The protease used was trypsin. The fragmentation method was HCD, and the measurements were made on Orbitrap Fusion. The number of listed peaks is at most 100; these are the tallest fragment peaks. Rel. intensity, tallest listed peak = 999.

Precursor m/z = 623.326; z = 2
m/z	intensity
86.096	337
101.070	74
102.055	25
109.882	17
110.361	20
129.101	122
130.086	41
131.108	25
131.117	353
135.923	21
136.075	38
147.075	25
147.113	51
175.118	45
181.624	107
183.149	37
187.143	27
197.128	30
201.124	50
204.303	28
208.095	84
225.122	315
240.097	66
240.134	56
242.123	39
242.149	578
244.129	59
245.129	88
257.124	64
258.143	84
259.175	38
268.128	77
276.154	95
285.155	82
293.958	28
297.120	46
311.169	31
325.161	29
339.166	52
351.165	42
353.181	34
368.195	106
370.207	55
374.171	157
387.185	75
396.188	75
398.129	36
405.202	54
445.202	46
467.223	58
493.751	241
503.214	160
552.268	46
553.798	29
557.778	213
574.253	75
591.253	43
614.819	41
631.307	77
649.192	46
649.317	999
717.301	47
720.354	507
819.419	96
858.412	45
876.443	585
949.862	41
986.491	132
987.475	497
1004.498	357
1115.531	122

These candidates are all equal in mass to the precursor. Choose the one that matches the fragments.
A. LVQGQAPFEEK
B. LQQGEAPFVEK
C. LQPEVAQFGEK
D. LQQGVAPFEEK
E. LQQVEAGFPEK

D, that is, LQQGVAPFEEK.

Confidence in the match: 0.99
Annotated peaks: y5 (649.317), y8 (876.443), b2 (242.149), y6 (720.354), y9-NH3 (987.475), y9 (1004.498), Imm-L/I (86.096), b2-NH3 (225.122), y9-H2O(2+) (493.751), y10-H2O(2+) (557.778), int(PFEE) (503.214), int(PFE) (374.171), y9-H2O (986.491), y1-H2O (129.101), y10-NH3 (1115.531), y7 (819.419), y2 (276.154), int(PF) (245.129), y2-H2O (258.143), int(QGV) (285.155), y5-H2O (631.307), y3-H2O (387.185), Imm-Q (101.070), int(QQ) (257.124), b3 (370.207), y3 (405.202), y1 (147.113), y4 (552.268), y1-NH3 (130.086), p-NH3(2+) (614.819), b3-NH3 (353.181), y5(2+) (325.161), Imm-E (102.055)